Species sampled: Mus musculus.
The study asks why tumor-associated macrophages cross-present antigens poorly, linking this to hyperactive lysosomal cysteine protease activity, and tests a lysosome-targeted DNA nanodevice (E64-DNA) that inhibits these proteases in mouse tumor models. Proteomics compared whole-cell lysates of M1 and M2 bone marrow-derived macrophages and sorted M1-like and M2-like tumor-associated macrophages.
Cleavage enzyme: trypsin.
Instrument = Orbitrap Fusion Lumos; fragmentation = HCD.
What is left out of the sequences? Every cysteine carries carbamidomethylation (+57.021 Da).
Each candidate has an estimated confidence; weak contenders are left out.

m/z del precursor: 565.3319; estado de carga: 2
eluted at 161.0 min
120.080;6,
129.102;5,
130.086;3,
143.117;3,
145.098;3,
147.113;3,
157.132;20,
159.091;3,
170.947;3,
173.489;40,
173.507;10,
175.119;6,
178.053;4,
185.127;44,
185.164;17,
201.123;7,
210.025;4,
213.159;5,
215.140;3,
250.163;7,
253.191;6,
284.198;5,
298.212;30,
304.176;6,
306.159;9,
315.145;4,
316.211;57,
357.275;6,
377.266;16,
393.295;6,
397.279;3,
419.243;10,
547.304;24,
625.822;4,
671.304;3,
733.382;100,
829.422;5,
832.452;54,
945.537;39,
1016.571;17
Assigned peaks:
m/z 157.132: a2
m/z 159.091: W immonium
m/z 175.119: y1
m/z 185.127: b2
m/z 185.164: int LV-CO
m/z 213.159: int LV
m/z 284.198: int ALV
m/z 298.212: b3
m/z 306.159: y2
m/z 315.145: int WQ
m/z 397.279: b4
m/z 419.243: y3
m/z 547.304: y4
m/z 733.382: y5
m/z 832.452: y6
m/z 945.537: y7
m/z 1016.571: y8
Possible peptides:
1. LALVWQLMR, firm, 99%
Modifications: none
Chemical formula: C53H88N14O11S
Calculated mass: 1128.6478 Da
Precursor mass error: +1.3 ppm
Bonds covered: 8 of 8
Specificity: one end was not made by the enzyme
Order not fixed by the main ion series: none